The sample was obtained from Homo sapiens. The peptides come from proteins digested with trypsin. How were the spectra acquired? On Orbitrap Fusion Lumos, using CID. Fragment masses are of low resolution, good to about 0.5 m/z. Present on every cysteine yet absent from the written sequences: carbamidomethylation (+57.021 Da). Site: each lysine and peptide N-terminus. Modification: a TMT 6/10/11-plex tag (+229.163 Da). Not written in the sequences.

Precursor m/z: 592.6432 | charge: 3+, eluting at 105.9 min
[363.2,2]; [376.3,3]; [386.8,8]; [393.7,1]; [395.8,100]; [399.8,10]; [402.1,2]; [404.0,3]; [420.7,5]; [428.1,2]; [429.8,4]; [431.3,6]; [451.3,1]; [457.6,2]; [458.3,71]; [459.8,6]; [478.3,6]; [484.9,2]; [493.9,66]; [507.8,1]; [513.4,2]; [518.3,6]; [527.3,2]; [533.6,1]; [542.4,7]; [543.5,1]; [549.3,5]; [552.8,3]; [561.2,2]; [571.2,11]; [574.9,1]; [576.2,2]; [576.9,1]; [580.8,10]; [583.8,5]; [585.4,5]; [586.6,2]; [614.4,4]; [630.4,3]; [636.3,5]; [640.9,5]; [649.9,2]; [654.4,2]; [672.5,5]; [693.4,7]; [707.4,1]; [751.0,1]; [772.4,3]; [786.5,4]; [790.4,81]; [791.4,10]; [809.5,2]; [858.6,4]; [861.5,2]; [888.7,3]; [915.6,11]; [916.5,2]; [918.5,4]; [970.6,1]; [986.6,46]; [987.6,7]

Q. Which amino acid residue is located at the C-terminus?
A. Arginine, symbol R.

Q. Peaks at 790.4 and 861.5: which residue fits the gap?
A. The peaks are 71.1 apart, matching alanine (A) with residue mass 71.0.

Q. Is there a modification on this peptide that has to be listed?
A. No modification to report.

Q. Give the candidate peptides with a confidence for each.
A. ELISWGAPGSADSTR [confident]

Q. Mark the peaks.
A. y4 = 478.3; y5 = 549.3; y6 = 636.3; y7 = 693.4; y8 = 790.4; y8^2 = 395.8; y9 = 861.5; y9^2 = 431.3; y10 = 918.5; y10^2 = 459.8; y11^2 = 552.8; b3 = 585.4; b4 = 672.5; b5 = 858.6; b6 = 915.6; b6^2 = 458.3; b7 = 986.6; b7^2 = 493.9; b8^2 = 542.4; b9^2 = 571.2; b10^2 = 614.4; b11^2 = 649.9; y8-H2O = 772.4; y8-H2O^2 = 386.8; b4-H2O = 654.4; b3 isotope = 586.6; y8 isotope = 791.4; b6 isotope = 916.5; b7 isotope = 987.6

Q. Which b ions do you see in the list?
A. b3, b4, b5, b6, b7, b8, b9, b10 and b11.